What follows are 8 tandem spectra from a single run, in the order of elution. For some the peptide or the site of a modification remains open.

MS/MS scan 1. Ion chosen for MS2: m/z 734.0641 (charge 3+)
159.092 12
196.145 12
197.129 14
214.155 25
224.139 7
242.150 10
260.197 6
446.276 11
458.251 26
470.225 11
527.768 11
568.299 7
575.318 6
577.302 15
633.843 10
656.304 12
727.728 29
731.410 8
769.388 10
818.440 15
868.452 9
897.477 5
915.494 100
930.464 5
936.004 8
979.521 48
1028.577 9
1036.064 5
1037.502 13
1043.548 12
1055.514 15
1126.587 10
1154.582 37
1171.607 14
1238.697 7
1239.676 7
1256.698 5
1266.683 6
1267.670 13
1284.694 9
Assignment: QLSSSGRPTASVIPSGVEWIK picked at isotope +1
Posterior probability: 90%
Molecular formula: C97H159N27O31 | Source protein: Sulfide:quinone oxidoreductase, mitochondrial (SQOR, Q9Y6N5) | Species: Homo sapiens | Stretches of unproven order: S4-V12, G16-V17, I20-K21
Ion assignments:
260.20 y2
446.28 y3
575.32 y4
731.41 y6
818.44 y7
915.49 y8
458.25 y8 2+
1028.58 y9
936.00 y18 2+
979.52 y19 2+
1036.06 y20 2+
242.15 b2
1171.61 b12
1284.69 b13
897.48 y8-H2O
224.14 b2-H2O
1055.51 b11-NH3
527.77 b11-H2O 2+
1154.58 b12-NH3
577.30 b12-H2O 2+
1266.68 b13-H2O
1267.67 b13-NH3
633.84 b13-H2O 2+
868.45 b18-H2O 2+
214.16 a2
1256.70 a13
727.73 precursor-H2O 3+
470.23 internal PSGVE
656.30 internal PSGVEW
159.09 Imm-W

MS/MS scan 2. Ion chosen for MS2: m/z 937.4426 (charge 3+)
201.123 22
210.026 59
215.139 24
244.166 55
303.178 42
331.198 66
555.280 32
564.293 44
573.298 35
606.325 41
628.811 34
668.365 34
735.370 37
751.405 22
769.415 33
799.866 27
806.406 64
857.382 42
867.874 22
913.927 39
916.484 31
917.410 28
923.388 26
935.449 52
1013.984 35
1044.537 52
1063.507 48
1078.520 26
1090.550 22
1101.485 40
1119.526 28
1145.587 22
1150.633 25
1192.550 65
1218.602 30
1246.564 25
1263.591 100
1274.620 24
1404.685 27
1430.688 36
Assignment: LPTQN(deam)ITFQTESSVAEQEAEFQSPK
Posterior probability: 55%
Also possible: LPTQ(deam)NITFQTESSVAEQEAEFQSPK (confidence 35%)
These differ only in where the modification sits.
Source protein: Inter-alpha-trypsin inhibitor heavy chain H4 (ITIH4, Q14624) | Species: Homo sapiens
Ion assignments (top candidate):
244.17 y2
331.20 y3
606.33 y5
735.37 y6
806.41 y7
935.45 y8
1063.51 y9
1192.55 y10
1263.59 y11
555.28 b5
668.37 b6
769.42 b7
916.48 b8
1044.54 b9
1145.59 b10
1274.62 b11
1246.56 y11-NH3
1119.53 y20-H2O 2+
751.41 b7-H2O
1430.69 b13-H2O
215.14 internal IT

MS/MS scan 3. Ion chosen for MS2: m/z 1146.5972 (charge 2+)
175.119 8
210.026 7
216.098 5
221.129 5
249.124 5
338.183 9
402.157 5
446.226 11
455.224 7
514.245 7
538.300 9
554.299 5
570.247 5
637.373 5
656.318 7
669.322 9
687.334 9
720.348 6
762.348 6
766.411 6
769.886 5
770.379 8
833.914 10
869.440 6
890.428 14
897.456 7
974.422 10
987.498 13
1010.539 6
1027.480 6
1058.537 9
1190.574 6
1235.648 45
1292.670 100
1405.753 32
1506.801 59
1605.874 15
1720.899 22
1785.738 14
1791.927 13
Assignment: VSVNTAN(deam)VTLGPQLMEVTVYR
Posterior probability: 99%
Molecular formula: C100H166N26O33S | Source protein: Transmembrane glycoprotein NMB (GPNMB, Q14956) | Species: Homo sapiens | Stretches of unproven order: V1-T5, P12-Q13, T18-V19
Ion assignments:
175.12 y1
338.18 y2
538.30 y4
637.37 y5
766.41 y6
897.46 y7
1010.54 y8
1235.65 y10
1292.67 y11
1405.75 y12
1506.80 y13
1605.87 y14
1720.90 y15
1791.93 y16
687.33 b7
554.30 b6-H2O
669.32 b7-H2O
869.44 b9-H2O
216.10 internal NT

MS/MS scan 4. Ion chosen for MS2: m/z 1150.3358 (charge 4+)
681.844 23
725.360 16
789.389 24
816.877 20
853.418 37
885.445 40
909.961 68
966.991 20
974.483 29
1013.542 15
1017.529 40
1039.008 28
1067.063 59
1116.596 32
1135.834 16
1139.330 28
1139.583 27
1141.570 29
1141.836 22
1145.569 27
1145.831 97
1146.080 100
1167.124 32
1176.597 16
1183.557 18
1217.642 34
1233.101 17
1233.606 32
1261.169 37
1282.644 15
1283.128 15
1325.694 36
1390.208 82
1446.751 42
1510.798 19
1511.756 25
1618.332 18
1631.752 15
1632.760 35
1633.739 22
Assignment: KNREELDKYWSQQIEESTTVVTTQSAEVGAAETTLTELRR picked at isotope +1
Posterior probability: 90%
Molecular formula: C195H318N56O72 | Source protein: Keratin, type I cytoskeletal 18 (KRT18, P05783) | Species: Homo sapiens | Stretches of unproven order: K1-D7, T23-R40
Ion assignments:
966.99 y18 2+
1017.53 y19 2+
1067.06 y20 2+
1116.60 y21 2+
1167.12 y22 2+
1217.64 y23 2+
1261.17 y24 2+
1325.69 y25 2+
1390.21 y26 2+
1446.75 y27 2+
1510.80 y28 2+
1618.33 y30 2+
885.45 b7
1013.54 b8
1176.60 b9
681.84 b10 2+
725.36 b11 2+
789.39 b12 2+
853.42 b13 2+
909.96 b14 2+
974.48 b15 2+
1039.01 b16 2+
1183.56 b19 2+
1233.10 b20 2+
1282.64 b21 2+
1145.57 precursor-H2O 4+
1145.83 precursor-NH3 4+
1146.08 precursor-NH3 4+ iso1
1233.61 b20 2+ iso1

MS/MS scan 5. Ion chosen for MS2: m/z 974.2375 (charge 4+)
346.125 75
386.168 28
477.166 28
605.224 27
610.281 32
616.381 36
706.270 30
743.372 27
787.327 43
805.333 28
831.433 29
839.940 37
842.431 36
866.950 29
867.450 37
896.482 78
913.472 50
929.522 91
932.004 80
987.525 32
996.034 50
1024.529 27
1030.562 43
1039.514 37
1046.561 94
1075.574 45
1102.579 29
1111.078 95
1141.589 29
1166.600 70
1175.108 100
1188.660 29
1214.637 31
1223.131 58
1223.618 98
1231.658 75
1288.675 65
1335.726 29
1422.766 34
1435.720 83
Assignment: SEEMQTVQQEQLLQETQALQQSFLSEKDSLLQR picked at isotope +1
Posterior probability: 85%
Molecular formula: C164H270N46O61S | Source protein: Plectin (PLEC, Q15149) | Species: Homo sapiens | Stretches of unproven order: S1-E3, Q9-L12, S25-D28, S29-R33
Ion assignments:
616.38 y5
1075.57 y9
1188.66 y10
1335.73 y11
1422.77 y12
839.94 y14 2+
896.48 y15 2+
932.00 y16 2+
996.03 y17 2+
1046.56 y18 2+
1111.08 y19 2+
1175.11 y20 2+
1231.66 y21 2+
987.53 y25 3+
346.13 b3
477.17 b4
605.22 b5
706.27 b6
805.33 b7
831.43 y14-NH3 2+
1102.58 y19-NH3 2+
1166.60 y20-NH3 2+
1223.13 y21-NH3 2+
787.33 b7-H2O
386.17 internal QQE

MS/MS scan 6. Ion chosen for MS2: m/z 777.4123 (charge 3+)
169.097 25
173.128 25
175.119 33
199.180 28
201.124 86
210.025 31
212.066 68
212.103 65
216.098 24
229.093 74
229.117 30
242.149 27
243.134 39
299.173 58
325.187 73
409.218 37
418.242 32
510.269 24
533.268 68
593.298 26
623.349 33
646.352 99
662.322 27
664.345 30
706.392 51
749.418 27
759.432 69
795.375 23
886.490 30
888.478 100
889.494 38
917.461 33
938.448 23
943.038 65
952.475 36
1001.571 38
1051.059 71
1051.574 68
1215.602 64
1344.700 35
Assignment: NNSELSVLKDDILEILDDRK picked at isotope +1
Posterior probability: 90%
Molecular formula: C99H169N27O37 | Source protein: Epidermal growth factor receptor kinase substrate 8 (EPS8, Q12929) | Species: Homo sapiens | Stretches of unproven order: S3-E4, S6-K9, D18-K20
Ion assignments:
418.24 y3
533.27 y4
646.35 y5
759.43 y6
888.48 y7
1001.57 y8
1344.70 y11
886.49 y15 2+
943.04 y16 2+
1051.06 y18 2+
229.09 b2
1215.60 b11
664.35 y11-NH3 2+
212.07 b2-NH3
173.13 internal LS-CO
201.12 internal LS
229.12 internal DI
243.13 internal EL

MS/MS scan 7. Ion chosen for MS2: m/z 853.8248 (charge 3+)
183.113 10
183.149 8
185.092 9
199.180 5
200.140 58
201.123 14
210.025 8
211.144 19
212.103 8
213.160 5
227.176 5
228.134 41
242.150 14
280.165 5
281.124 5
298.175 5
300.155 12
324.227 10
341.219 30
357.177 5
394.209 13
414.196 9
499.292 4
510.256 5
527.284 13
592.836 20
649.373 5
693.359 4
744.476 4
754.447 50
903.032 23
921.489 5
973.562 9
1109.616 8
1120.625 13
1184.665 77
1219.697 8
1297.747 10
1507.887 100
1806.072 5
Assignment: NLLGELNPSIPLLPDDILSQIRK picked at isotope +1
Posterior probability: 90%
Molecular formula: C115H196N30O35 | Source protein: Nesprin-2 (SYNE2, Q8WXH0) | Species: Homo sapiens | Stretches of unproven order: N1-L2, G4-E5, L6-N7, P8-I10, P11-L12, P14-I17, L18-K23
Ion assignments:
744.48 y6
1184.67 y10
592.84 y10 2+
1297.75 y11
649.37 y11 2+
1507.89 y13
754.45 y13 2+
903.03 y16 2+
228.13 b2
341.22 b3
527.28 b5
510.26 b5-NH3
200.14 a2
499.29 a5
183.11 internal SI-H2O
183.15 internal IP-CO
185.09 internal PS
199.18 internal LL-CO
201.12 internal SI
211.14 internal IP
212.10 internal NP
227.18 internal LL
242.15 internal QI
280.17 internal PSI-H2O
298.18 internal PSI
300.16 internal LGE
324.23 internal IPL
357.18 internal ELN
414.20 internal GELN

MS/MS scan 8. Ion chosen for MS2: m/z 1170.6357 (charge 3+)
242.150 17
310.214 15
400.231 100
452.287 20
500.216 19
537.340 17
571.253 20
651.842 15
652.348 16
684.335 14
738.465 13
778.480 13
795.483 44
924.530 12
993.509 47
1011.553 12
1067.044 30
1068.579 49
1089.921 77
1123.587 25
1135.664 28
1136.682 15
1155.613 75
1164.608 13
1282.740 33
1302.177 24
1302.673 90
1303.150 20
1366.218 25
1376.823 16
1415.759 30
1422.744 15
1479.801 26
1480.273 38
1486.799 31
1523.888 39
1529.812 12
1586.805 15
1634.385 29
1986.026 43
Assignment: AAVPIVNLKDELLFPSWEALFSGSEGPLKPGAR picked at isotope +1
Posterior probability: 90%
Molecular formula: C163H254N40O46 | Source protein: Collagen alpha-1(XVIII) chain (COL18A1, P39060) | Species: Homo sapiens | Stretches of unproven order: A1-V3, P4-I5, D10-L12, P15-E18, P27-K29, P30-R33
Ion assignments:
400.23 y4
738.47 y7
795.48 y8
924.53 y9
1011.55 y10
1068.58 y11
1155.61 y12
1302.67 y13
651.84 y13 2+
1415.76 y14
1486.80 y15
1986.03 y19
993.51 y19 2+
1067.04 y20 2+
1123.59 y21 2+
1302.18 y24 2+
1366.22 y25 2+
1422.74 y26 2+
1479.80 y27 2+
1634.39 y30 2+
1089.92 y30 3+
242.15 b3
452.29 b5
778.48 b8
1376.82 b13
1523.89 b14
1164.61 precursor-NH3 3+
310.21 internal VPI
500.22 internal PSWE
537.34 internal PIVNL
571.25 internal PSWEA
684.34 internal PSWEAL
652.35 y13 2+ iso1

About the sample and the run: The sample material stems from Homo sapiens. The sample: material: lung tissue; clinical group: lung adenocarcinoma tumor; method: nanoLC-MS/MS, Q Exactive Plus, data-dependent, label-free. For digestion, trypsin was used. The fragments were produced by HCD.